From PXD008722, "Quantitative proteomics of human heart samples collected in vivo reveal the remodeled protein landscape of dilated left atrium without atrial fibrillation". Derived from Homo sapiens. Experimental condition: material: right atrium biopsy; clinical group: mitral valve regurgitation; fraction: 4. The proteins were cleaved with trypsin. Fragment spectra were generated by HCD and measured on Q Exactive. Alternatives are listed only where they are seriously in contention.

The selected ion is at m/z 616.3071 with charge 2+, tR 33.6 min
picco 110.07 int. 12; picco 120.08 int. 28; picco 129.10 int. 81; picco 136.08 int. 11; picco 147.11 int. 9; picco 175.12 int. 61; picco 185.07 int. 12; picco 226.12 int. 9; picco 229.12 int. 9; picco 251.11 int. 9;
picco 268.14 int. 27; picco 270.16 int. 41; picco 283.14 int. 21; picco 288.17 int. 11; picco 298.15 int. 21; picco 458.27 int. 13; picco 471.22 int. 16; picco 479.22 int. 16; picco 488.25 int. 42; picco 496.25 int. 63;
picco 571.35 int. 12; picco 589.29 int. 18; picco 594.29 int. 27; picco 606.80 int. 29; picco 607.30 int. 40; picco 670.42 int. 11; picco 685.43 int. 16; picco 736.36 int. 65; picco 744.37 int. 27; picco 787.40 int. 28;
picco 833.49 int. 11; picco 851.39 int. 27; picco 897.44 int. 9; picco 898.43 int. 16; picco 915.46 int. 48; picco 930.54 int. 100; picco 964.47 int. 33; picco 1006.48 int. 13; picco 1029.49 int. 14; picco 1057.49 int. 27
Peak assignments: 175.12 y1, 488.25 y4, 589.29 y5, 736.36 y6, 851.39 y7, 964.47 y8, 268.14 b2, 496.25 b4, 744.37 b6, 1057.49 b9, 471.22 y4-NH3, 251.11 b2-NH3, 479.22 b4-NH3, 1029.49 a9, 607.30 prec-H2O^2, 229.12 ID internal, 120.08 F immonium
Possible peptides: {"[Gln->pyro-Glu]-QRIDFTPSER": "almost certain, 99%"}
Modified residues: cyclisation to pyroglutamate on the N-terminus; Molecular formula: C53H82N16O18; Share of listed intensity explained: 48%; Bond coverage: 6 of 9; Precursor neutral mass: 1230.600 Da; Residues whose order the peaks leave open: Q1-R2, P7-E9